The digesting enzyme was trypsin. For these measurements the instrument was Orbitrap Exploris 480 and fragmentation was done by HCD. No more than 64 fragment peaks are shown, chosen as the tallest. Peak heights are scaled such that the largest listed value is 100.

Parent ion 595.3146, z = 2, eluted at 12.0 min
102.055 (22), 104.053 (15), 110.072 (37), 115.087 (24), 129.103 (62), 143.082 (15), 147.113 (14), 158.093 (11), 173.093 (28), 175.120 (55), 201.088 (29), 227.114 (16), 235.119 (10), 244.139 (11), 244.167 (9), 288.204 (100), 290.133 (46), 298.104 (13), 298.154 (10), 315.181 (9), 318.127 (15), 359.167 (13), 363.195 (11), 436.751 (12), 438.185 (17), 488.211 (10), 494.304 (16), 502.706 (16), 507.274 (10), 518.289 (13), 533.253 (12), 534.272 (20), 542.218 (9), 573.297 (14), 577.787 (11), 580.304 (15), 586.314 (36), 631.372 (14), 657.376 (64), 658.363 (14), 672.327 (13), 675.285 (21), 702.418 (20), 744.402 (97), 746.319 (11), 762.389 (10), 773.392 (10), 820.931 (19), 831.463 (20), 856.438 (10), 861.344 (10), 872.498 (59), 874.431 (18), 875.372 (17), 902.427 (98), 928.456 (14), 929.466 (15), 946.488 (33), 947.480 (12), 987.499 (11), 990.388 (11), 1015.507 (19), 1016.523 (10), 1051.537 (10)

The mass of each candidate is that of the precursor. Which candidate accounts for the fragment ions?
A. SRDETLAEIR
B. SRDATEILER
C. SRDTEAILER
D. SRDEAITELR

Final answer: D, SRDEAITELR. Compare the matched b and y ions: 11 for A, 7 for B, 7 for C and 14 for D.

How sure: firm
Fragment annotation:
175.120  y1 +R
288.204  y2 +L
518.289  y4 +TE
631.372  y5 +I
702.418  y6 +A
831.463  y7 +E
946.488  y8 +D
244.139  b2 +SR
359.167  b3 +D
488.211  b4 +E
672.327  b6 +AI
773.392  b7 +T
902.427  b8 +E
1015.507  b9 +L
158.093  y1-NH3
928.456  y8-H2O
929.466  y8-NH3
227.114  b2-NH3
542.218  b5-NH3
874.431  a8
586.314  prec-H2O++
102.055  immonium E